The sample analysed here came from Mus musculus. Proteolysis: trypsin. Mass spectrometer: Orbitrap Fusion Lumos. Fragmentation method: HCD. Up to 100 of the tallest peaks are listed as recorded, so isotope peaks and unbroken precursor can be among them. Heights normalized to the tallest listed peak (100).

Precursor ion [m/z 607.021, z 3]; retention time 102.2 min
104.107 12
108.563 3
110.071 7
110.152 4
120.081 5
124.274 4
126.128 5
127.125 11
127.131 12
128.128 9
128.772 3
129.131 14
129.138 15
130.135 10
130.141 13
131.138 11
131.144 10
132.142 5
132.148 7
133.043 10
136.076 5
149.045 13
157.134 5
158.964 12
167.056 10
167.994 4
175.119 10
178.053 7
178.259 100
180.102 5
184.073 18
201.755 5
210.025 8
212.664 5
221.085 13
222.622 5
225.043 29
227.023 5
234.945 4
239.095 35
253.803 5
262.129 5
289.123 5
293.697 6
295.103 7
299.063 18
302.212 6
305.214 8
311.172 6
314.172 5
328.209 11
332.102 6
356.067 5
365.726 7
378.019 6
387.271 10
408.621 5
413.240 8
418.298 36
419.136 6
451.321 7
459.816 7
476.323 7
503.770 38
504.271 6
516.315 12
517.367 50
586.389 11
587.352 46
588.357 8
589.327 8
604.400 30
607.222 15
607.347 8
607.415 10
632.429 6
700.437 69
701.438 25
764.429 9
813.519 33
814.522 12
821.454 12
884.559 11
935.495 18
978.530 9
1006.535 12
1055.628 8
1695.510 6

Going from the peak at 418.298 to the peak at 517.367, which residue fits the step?
It works out to 99.069, which fits valine (V) (residue mass 99.068).

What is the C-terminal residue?
That is arginine (R).

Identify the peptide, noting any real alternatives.
(tmtpro)-IVSC(cam)GNAIIAEVLR
P(correct): 99%

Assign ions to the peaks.
reporter at 126.128; reporter at 127.125; reporter at 127.131; reporter at 128.128; reporter at 129.131; reporter at 129.138; reporter at 130.135; reporter at 130.141; reporter at 131.138; reporter at 131.144; reporter at 132.142; reporter at 132.148; imm(C(cam)) at 133.043; y1 at 175.119; whole tag at 305.214; internal IAE at 314.172; internal C(cam)GN at 332.102; y3 at 387.271; internal IAEV at 413.240; b1 at 418.298; internal SC(cam)GN at 419.136; y4 at 516.315; b2 at 517.367; b3-H2O at 586.389; y5 at 587.352; y5 13C at 588.357; b3 at 604.400; y6 at 700.437; y6 13C at 701.438; b4 at 764.429; y7 at 813.519; y7 13C at 814.522; b5 at 821.454; y8 at 884.559; b6 at 935.495; b7 at 1006.535; y10 at 1055.628

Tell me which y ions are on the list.
y1, y3, y4, y5, y6, y7, y8 and y10.

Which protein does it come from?
WASH complex subunit 5 (Washc5, Q8C2E7), residues 18 to 31.

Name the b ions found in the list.
b1, b2, b3, b4, b5, b6 and b7.